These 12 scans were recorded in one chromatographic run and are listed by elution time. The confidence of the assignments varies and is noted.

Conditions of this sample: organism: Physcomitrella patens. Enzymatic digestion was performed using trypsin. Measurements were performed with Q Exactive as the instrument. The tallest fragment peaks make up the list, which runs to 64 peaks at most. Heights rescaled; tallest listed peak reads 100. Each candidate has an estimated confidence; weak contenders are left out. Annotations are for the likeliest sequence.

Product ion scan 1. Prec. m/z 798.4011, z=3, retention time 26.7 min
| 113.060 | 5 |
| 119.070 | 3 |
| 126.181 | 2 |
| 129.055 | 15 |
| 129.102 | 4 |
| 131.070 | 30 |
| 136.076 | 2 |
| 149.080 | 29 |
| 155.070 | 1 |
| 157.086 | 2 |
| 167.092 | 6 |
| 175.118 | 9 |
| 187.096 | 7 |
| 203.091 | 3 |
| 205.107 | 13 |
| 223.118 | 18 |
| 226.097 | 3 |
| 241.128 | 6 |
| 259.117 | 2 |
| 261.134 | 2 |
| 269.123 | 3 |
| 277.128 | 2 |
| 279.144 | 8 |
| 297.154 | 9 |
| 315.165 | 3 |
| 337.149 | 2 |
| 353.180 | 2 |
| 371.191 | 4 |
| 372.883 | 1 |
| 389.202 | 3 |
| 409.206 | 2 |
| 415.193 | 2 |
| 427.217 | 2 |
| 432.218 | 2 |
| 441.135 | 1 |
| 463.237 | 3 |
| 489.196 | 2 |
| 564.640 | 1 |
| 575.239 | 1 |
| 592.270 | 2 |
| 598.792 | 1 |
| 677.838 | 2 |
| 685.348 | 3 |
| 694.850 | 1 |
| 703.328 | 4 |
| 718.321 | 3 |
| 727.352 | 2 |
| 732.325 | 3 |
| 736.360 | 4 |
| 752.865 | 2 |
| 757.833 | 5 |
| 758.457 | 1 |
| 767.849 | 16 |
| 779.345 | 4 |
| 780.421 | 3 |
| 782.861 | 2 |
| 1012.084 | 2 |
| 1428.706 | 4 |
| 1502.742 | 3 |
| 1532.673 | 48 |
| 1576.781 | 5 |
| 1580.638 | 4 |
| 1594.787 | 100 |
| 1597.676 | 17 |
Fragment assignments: none
Matches: no confident match

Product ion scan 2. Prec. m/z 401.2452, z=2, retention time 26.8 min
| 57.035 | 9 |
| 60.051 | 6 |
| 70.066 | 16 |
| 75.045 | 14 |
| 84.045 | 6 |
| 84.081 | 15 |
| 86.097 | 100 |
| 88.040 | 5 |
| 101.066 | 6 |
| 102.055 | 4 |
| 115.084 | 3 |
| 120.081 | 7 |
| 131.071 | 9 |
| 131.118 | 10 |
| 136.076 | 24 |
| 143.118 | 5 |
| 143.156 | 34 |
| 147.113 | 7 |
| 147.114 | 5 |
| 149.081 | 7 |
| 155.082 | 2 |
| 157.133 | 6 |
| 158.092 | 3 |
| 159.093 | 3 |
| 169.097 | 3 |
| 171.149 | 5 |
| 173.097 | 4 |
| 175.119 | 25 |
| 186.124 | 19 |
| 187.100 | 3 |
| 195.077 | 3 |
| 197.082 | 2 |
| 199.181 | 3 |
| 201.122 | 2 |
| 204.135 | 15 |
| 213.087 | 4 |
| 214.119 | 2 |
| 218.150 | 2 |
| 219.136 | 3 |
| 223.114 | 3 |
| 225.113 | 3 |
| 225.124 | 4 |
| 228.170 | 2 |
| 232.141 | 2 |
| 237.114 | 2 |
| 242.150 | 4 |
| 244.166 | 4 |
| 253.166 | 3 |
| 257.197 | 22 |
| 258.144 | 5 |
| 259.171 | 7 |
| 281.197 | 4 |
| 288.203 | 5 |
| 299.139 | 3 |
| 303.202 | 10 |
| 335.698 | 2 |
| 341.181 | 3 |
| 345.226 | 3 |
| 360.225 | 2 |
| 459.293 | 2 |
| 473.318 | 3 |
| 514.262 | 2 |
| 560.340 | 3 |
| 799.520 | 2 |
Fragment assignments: none
Matches: not identified

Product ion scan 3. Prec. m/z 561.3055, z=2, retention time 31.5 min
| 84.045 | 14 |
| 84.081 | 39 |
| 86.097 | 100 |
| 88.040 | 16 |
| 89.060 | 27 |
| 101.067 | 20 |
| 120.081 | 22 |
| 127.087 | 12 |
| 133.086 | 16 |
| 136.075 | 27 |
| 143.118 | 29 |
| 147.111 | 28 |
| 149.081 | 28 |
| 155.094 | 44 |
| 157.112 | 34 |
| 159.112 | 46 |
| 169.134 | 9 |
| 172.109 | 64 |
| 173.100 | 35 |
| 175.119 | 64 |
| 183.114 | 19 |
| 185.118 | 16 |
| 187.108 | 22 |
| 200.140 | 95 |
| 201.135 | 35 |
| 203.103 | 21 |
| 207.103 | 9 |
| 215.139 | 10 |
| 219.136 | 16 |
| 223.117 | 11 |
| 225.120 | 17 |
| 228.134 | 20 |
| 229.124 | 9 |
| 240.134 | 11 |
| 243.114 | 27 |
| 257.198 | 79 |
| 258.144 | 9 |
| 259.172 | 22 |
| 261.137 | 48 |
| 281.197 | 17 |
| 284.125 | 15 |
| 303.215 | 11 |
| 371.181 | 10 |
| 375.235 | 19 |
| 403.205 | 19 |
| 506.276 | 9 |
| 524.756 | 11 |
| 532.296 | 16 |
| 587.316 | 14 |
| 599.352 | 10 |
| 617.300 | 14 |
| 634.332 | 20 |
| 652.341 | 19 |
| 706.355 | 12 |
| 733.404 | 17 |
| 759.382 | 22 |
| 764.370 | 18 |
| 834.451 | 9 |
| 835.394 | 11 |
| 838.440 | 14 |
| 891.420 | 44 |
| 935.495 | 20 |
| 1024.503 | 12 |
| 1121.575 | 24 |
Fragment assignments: 175.119 is y1 | 506.276 is y4 | 634.332 is y5 | 733.404 is y6 | 834.451 is y7 | 935.495 is y8 | 187.108 is b2 | 159.112 is a2 | 84.045 is Imm-Q-NH3
Matches:
1. SVTTVQTMVR [0.90]

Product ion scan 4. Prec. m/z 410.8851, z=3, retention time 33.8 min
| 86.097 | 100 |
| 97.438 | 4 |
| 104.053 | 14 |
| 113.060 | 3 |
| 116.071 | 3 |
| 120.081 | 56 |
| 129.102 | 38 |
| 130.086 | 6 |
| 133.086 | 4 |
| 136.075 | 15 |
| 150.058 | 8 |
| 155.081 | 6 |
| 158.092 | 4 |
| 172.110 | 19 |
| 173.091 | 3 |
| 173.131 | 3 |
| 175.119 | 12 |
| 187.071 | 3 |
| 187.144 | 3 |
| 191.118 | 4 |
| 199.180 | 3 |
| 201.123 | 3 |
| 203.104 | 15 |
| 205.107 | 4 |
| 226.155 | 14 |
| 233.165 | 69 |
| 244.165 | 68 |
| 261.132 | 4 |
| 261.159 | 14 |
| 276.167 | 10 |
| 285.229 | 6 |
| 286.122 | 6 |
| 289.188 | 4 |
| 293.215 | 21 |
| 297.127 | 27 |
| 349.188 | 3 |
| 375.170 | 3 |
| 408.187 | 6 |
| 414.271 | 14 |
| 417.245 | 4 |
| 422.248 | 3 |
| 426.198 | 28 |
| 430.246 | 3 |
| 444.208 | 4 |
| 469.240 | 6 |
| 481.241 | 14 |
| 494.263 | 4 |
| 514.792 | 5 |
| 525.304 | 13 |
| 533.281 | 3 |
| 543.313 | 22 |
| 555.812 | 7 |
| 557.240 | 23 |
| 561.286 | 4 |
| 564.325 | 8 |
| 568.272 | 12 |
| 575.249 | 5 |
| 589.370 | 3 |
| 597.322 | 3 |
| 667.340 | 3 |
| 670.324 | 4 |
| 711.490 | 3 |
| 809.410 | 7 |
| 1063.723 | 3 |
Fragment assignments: 244.165 is y2 | 414.271 is y4 | 543.313 is y5 | 444.208 is b4 | 575.249 is b5 | 129.102 is y1-H2O | 130.086 is y1-NH3 | 226.155 is y2-H2O | 525.304 is y5-H2O | 426.198 is b4-H2O | 557.240 is b5-H2O | 670.324 is b6-H2O | 173.091 is a2 | 375.170 is KDM internal | 86.097 is Imm-L/I | 104.053 is Imm-M
Matches:
1. EAKDMIEGLPK [0.98]

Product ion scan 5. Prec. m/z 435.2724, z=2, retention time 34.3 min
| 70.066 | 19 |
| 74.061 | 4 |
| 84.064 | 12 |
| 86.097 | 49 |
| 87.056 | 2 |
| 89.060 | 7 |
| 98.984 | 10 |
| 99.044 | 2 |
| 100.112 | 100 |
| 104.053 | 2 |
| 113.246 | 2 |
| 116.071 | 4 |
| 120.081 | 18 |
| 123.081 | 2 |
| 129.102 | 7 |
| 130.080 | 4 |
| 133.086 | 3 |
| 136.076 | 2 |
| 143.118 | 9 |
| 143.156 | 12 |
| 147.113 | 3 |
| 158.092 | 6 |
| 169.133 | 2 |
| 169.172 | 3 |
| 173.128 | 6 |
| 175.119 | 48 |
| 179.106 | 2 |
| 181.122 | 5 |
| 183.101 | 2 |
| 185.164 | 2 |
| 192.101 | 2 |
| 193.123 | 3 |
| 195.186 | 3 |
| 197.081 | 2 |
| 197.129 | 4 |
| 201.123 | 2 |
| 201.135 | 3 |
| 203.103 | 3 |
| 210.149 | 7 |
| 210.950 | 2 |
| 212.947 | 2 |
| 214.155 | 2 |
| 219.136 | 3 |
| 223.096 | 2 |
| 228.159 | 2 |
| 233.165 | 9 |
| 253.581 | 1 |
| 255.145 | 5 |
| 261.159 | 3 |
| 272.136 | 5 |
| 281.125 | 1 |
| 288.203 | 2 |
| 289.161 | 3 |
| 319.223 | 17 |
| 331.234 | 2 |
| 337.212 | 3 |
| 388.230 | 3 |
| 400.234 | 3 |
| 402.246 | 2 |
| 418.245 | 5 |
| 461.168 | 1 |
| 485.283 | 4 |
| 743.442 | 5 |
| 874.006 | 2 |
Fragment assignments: none
Matches: unassigned

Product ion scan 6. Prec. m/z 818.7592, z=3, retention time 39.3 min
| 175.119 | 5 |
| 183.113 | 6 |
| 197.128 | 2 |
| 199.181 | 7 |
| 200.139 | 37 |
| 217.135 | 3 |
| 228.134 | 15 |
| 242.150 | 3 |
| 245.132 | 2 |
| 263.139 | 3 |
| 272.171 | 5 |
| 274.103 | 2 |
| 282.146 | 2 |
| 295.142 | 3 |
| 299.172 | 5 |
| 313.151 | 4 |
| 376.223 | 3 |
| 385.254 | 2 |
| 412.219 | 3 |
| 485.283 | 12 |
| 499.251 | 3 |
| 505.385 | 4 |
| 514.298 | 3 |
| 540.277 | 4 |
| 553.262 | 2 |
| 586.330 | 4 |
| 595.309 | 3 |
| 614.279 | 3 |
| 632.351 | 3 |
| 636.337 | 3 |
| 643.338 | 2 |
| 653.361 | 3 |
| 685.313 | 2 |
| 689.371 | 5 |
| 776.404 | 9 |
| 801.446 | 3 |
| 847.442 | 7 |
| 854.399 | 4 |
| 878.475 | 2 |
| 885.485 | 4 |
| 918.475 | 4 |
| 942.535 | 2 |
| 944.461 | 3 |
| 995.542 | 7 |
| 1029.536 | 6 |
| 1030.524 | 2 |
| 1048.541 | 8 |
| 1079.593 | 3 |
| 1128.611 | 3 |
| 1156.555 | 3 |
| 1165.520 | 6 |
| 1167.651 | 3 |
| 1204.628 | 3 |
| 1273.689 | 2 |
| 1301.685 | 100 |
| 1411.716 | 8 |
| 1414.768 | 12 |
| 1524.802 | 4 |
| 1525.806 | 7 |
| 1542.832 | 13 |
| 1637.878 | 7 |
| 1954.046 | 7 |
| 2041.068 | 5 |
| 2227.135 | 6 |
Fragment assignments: none
Matches: not identified

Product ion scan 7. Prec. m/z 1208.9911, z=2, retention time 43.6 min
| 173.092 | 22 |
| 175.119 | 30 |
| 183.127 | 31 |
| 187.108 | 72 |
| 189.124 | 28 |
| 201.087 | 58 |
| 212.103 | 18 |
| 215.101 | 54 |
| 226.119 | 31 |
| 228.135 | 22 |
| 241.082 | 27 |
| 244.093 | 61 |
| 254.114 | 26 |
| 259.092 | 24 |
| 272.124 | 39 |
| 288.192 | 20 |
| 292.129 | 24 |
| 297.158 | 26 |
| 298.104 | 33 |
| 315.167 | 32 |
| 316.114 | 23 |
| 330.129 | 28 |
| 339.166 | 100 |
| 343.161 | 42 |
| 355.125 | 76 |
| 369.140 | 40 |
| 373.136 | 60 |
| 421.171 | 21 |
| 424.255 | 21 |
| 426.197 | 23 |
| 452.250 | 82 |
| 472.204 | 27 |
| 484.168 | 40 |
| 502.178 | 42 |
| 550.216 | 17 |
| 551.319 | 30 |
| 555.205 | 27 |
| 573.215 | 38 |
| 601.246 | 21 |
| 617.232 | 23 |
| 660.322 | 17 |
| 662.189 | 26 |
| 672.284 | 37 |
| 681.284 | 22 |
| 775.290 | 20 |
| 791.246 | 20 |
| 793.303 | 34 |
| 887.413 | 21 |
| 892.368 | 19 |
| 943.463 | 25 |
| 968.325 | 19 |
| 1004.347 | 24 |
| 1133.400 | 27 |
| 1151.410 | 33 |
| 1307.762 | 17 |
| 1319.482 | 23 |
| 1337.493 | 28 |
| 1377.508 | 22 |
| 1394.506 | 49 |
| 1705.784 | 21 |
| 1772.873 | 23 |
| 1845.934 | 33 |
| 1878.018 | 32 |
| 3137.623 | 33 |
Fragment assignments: 189.124 is y2 | 288.192 is y3 | 660.322 is y7 | 201.087 is b2 | 272.124 is b3 | 343.161 is b4 | 1004.347 is b10 | 1151.410 is b11 | 1337.493 is b12 | 1394.506 is b13 | 254.114 is b3-H2O | 1133.400 is b11-H2O | 1319.482 is b12-H2O | 173.092 is a2 | 315.167 is a4 | 244.093 is GAD internal | 292.129 is GYA internal | 298.104 is EEG-H2O internal | 316.114 is EEG internal | 330.129 is AEE internal | 373.136 is EGAD internal | 421.171 is GYAE internal
Matches:
1. EAAASNDDDDFWGYAEEGADVGL [0.90]

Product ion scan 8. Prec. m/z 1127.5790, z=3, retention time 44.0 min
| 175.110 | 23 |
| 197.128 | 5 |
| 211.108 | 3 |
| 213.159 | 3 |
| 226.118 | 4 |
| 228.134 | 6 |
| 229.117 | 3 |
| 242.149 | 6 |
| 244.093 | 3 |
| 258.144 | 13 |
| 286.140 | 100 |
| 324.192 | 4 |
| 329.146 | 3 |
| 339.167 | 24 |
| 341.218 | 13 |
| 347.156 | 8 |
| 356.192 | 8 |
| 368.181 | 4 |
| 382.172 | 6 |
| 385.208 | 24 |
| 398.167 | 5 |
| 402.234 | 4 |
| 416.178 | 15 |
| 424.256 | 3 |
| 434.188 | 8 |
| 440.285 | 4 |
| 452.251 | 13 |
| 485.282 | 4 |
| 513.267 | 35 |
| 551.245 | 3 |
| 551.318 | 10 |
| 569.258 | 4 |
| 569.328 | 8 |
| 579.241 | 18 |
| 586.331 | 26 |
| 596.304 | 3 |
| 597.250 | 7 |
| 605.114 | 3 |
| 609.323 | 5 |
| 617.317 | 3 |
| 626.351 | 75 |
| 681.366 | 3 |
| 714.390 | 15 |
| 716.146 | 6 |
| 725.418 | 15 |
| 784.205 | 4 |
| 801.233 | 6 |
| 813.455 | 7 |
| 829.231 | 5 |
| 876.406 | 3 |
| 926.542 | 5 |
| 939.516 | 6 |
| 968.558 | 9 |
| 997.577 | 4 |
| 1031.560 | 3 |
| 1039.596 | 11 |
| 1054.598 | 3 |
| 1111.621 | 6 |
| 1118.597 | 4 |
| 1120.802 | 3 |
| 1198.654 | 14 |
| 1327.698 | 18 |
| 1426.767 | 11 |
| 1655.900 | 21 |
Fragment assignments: none
Matches: no peptide assigned

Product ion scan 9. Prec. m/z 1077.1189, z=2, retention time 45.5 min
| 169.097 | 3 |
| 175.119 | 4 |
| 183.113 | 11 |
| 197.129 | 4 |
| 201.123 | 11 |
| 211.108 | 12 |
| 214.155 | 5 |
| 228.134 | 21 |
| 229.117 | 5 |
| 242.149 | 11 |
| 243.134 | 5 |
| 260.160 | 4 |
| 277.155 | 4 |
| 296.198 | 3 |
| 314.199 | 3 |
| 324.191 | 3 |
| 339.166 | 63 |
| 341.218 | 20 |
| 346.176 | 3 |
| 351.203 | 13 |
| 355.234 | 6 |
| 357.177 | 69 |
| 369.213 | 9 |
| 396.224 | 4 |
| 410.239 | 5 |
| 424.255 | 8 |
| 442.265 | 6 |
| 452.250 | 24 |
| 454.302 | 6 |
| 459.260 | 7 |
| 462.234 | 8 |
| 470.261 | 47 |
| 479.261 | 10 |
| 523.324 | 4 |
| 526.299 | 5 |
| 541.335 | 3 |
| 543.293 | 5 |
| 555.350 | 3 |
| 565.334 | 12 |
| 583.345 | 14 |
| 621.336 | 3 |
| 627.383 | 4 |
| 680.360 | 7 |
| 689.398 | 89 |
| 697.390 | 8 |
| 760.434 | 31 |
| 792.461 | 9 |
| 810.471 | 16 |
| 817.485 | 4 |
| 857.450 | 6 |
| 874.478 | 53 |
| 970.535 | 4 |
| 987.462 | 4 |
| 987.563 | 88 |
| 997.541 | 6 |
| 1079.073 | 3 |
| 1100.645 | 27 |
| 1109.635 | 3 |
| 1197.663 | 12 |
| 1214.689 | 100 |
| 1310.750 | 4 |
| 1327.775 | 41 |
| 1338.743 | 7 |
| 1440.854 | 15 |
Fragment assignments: none
Matches: no confident match

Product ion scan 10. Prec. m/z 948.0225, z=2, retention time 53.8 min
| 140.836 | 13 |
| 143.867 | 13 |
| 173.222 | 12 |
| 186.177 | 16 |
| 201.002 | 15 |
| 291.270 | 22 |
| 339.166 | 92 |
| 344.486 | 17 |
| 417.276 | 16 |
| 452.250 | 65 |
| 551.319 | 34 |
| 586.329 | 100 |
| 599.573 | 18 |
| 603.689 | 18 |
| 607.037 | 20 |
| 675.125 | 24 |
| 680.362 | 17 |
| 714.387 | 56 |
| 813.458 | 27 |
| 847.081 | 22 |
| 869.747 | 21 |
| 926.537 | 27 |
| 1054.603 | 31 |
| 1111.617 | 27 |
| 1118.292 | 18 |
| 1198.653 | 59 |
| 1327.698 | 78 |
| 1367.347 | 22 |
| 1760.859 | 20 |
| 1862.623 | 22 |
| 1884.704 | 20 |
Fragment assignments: none
Matches: no confident match

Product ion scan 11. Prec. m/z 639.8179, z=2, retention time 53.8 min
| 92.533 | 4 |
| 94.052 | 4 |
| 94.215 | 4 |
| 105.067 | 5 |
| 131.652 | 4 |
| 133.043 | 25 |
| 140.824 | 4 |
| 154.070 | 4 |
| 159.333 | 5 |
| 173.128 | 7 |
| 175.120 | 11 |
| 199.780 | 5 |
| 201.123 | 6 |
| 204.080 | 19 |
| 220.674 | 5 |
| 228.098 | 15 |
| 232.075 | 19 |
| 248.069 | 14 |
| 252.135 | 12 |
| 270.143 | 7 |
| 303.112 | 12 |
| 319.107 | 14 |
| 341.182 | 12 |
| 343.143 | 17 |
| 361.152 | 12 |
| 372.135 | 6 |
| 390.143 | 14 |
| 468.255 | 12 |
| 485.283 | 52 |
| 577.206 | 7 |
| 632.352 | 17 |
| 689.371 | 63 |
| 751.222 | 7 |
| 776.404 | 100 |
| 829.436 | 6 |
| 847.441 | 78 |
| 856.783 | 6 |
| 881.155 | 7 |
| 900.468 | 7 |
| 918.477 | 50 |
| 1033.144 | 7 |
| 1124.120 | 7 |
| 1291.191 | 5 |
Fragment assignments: none
Matches: not identified

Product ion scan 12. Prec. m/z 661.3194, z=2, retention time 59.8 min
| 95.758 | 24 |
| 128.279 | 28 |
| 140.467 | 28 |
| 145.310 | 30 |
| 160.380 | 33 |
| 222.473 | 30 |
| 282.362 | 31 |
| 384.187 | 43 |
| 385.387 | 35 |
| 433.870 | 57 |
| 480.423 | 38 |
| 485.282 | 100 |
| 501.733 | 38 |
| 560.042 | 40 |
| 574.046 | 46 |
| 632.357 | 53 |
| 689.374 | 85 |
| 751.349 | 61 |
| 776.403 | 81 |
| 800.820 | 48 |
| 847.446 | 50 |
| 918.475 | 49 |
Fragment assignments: none
Matches: no confident match